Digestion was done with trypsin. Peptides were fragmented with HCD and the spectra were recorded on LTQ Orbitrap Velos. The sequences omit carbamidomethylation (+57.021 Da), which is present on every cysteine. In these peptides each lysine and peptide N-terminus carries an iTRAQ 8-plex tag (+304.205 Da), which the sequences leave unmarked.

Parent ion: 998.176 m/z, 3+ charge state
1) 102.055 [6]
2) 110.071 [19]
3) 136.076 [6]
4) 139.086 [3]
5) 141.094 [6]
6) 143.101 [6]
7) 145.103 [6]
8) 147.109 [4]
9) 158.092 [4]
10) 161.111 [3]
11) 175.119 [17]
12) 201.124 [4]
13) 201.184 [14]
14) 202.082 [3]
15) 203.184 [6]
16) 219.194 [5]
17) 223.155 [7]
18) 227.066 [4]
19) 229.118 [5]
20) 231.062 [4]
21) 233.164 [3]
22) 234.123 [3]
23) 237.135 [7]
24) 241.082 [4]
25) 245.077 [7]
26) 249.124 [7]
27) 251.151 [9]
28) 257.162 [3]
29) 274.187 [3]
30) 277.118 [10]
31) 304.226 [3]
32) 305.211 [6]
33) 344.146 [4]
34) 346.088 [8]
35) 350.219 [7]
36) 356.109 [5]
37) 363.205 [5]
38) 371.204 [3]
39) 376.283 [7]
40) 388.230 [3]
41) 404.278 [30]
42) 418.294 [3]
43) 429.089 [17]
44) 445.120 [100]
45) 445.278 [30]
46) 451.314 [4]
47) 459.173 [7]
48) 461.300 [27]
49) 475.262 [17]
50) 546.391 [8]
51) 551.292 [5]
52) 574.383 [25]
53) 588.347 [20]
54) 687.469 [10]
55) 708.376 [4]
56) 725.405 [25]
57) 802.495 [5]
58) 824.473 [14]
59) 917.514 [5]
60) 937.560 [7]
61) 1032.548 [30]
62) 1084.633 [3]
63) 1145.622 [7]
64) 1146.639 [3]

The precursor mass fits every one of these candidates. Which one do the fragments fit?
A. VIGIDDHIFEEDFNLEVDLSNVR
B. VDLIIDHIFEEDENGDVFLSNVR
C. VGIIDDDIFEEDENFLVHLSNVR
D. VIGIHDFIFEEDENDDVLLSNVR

Pick C, VGIIDDDIFEEDENFLVHLSNVR. b and y ions matched to peaks: 11 for A, 6 for B, 18 for C and 8 for D.

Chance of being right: 99%
Interpreted peaks: 175.119 = y1 +R | 274.187 = y2 +V | 388.230 = y3 +N | 475.262 = y4 +S | 588.347 = y5 +L | 725.405 = y6 +H | 363.205 = y6^2 | 824.473 = y7 +V | 937.560 = y8 +L | 1084.633 = y9 +F | 404.278 = b1 +V | 461.300 = b2 +G | 574.383 = b3 +I | 687.469 = b4 +I | 802.495 = b5 +D | 917.514 = b6 +D | 1032.548 = b7 +D | 1145.622 = b8 +I | 158.092 = y1-17 | 257.162 = y2-17 | 371.204 = y3-17 | 708.376 = y6-17 | 376.283 = a1 | 546.391 = a3 | 201.124 = int LS | 202.082 = int SN | 223.155 = int HL-28 | 227.066 = int ED-18 | 229.118 = int ID | 231.062 = int DD | 237.135 = int VH | 245.077 = int ED | 249.124 = int FE-28 | 251.151 = int HL | 277.118 = int FE | 344.146 = int IDD | 346.088 = int DDD | 350.219 = int LVH | 459.173 = int IDDD | 102.055 = immonium E | 110.071 = immonium H | 305.211 = tag ion | 1146.639 = b8 isotope